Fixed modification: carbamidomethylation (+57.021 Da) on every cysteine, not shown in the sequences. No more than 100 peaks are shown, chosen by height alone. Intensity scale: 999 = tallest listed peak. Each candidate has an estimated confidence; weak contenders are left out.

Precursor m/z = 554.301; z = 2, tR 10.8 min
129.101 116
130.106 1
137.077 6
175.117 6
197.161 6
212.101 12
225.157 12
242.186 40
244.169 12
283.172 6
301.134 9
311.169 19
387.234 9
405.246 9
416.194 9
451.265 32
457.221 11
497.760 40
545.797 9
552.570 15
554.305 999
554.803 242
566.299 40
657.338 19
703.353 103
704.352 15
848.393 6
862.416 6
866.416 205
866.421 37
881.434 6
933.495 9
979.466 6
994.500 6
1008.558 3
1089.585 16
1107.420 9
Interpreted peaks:
175.117 → y1+
225.157 → b2-NH3+
242.186 → b2+
387.234 → b3-H2O+
405.246 → b3+
451.265 → y3+
497.760 → y7++
545.797 → p-NH3++
554.305 → p++
554.803 → p++ M+1
566.299 → y4+
657.338 → b5+
703.353 → y5+
704.352 → y5+ M+1
848.393 → y6-H2O+
866.416 → y6+
933.495 → b7+
994.500 → y7+
Matches:
* LKYHDYLR	99%
Molecular formula: C52H78N14O13
Matched intensity: 85%

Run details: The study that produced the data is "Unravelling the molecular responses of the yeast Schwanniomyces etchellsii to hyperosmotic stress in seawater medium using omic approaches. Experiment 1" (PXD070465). Enzymatic digestion was performed using trypsin. Instrument | TripleTOF 6600+.